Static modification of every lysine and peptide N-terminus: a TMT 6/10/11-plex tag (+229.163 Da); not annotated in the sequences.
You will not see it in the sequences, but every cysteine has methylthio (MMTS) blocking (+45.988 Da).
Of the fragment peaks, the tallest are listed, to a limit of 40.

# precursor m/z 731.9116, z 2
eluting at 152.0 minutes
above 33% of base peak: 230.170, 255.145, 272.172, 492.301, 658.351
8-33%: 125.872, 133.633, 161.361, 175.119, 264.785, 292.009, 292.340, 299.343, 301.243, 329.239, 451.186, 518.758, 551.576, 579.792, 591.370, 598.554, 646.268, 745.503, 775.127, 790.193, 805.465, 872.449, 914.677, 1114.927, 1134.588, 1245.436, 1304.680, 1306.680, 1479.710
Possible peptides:
1. VYVVDVASEPR 0.99
Modified residues: only the fixed ones
Formula: C63[13C]4H108N15[15N]O20
Cleavages seen: 6 of 10
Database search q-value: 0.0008
Source protein: Methanethiol oxidase (SELENBP1, A0A5F9D1J7)
Location: 129-139
Organism: Oryctolagus cuniculus
Neutral mass: 1461.809 Da
Labelled peaks: 175.12 [y1] | 230.17 [whole tag] | 255.15 [y2-NH3] | 272.17 [y2] | 301.24 [a1] | 329.24 [b1] | 492.30 [b2] | 591.37 [b3] | 658.35 [y6] | 805.47 [b5] | 872.45 [y8] | 1134.59 [y10]

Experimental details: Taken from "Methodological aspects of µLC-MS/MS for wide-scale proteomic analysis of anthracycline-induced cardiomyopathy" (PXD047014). Sample origin: Oryctolagus cuniculus. LV myocardium lysed in SDC/urea, TCEP/MMTS, acetone precipitation, Lys-C/trypsin digestion, TMT 10-plex labelling and pooling, high-pH reversed-phase fractionation, microflow (HALO C18, 1 mm) or nanoflow LC on Q Exactive Plus, positive mode MS2. Recorded for this sample: strain: New Zealand White; material: left ventricular myocardium; tmt channels: daunorubicin-treated and saline control, 3 animals each. Protease used: trypsin. Fragmentation technique: HCD.